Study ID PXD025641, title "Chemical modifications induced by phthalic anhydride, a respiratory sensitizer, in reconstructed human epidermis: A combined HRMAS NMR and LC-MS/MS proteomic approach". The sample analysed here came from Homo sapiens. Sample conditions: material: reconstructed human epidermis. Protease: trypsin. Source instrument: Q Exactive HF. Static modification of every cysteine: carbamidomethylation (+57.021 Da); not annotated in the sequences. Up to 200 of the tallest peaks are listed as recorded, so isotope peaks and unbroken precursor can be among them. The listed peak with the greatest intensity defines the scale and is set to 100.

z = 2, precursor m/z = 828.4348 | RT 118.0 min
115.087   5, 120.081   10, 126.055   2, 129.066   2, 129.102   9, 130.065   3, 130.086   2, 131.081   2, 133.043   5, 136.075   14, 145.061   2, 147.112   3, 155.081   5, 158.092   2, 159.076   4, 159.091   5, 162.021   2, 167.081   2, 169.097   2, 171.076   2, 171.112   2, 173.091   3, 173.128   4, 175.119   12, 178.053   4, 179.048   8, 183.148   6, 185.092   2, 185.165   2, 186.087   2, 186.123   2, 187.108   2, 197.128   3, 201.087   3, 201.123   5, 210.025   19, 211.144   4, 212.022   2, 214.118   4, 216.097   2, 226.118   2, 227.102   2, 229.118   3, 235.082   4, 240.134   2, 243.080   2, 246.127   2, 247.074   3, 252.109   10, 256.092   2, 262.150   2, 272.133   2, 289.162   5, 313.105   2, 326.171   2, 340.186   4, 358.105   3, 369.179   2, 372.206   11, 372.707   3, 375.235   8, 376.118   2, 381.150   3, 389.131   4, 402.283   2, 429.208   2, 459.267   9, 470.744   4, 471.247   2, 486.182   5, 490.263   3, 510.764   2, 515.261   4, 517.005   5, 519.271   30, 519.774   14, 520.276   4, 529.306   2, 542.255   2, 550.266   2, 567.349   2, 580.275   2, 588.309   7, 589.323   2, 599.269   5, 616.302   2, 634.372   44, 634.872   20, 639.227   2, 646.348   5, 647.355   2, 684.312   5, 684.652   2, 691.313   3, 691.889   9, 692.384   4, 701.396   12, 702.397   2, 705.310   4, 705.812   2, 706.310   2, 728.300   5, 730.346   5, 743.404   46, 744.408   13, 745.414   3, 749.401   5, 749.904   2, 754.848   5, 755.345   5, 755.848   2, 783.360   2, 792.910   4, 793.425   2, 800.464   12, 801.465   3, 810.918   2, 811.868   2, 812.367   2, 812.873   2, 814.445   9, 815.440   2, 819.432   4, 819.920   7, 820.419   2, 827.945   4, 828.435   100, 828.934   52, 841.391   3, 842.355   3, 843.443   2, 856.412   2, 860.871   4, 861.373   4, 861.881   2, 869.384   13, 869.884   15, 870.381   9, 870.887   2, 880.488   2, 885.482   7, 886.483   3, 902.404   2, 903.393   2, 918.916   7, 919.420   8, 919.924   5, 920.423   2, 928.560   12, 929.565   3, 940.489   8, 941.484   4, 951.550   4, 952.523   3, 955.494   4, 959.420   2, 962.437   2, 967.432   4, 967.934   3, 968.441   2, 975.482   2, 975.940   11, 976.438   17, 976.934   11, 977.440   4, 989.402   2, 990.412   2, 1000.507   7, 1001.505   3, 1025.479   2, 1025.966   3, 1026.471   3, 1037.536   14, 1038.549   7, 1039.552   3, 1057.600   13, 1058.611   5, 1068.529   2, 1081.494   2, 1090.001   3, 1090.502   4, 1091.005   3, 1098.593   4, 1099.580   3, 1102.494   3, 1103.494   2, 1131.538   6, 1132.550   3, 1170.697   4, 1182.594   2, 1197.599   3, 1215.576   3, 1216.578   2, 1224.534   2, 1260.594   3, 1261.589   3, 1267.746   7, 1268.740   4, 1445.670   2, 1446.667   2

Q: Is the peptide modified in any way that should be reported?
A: No, there is none to report.

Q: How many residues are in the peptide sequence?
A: Length: 15 residues.

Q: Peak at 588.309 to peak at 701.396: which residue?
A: Peak-to-peak difference 113.087; matches leucine or isoleucine (L/I), residue mass 113.084.

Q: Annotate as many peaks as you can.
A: 828.435 parent 2+ | 828.934 parent 2+ iso1 | 634.372 y11 2+ | 634.872 y11 2+ iso1 | 1057.600 y9 | 800.464 y7 | 928.560 y8 | 175.119 y1 | 701.396 y6 | 691.889 y12 2+ | 459.267 y4 | 588.309 y5 | 819.920 parent-NH3 2+ | 1267.746 y11 | 728.300 b7 | 486.182 b5 | 599.269 b6 | 1058.611 y9 iso1 | 289.162 y2 | 749.401 y13 2+ | 340.186 internal PIE | 819.432 parent-H2O 2+ | 389.131 b4 | 692.384 y12 2+ iso1 | 1268.740 y11 iso1 | 1170.697 y10 | 159.076 b2 | 792.910 y14 2+ | 801.465 y7 iso1 | 1197.599 b11 | 929.565 y8 iso1 | 702.397 y6 iso1 | 820.419 parent-NH3 2+ iso1 | 856.412 b8 | 131.081 a2 | 529.306 y9 2+ | 256.092 b3-H2O | 158.092 y1-NH3 | 749.904 y13 2+ iso1 | 567.349 internal PIEKV | 272.133 y2-NH3 | 326.171 internal DPI

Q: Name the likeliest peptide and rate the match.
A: ASDDPIEKVIEGINR [very strong, 99%]

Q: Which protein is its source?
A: Suprabasin (SBSN, Q6UWP8), residues 24 to 38.

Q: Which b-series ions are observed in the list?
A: b2, b4, b5, b6, b7, b8 and b11.

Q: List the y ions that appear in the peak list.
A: y1, y2, y4, y5, y6, y7, y8, y9, y10, y11, y12, y13 and y14.

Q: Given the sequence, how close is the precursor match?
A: The calculated value is m/z 828.4336, and the resulting error is +1.5 ppm.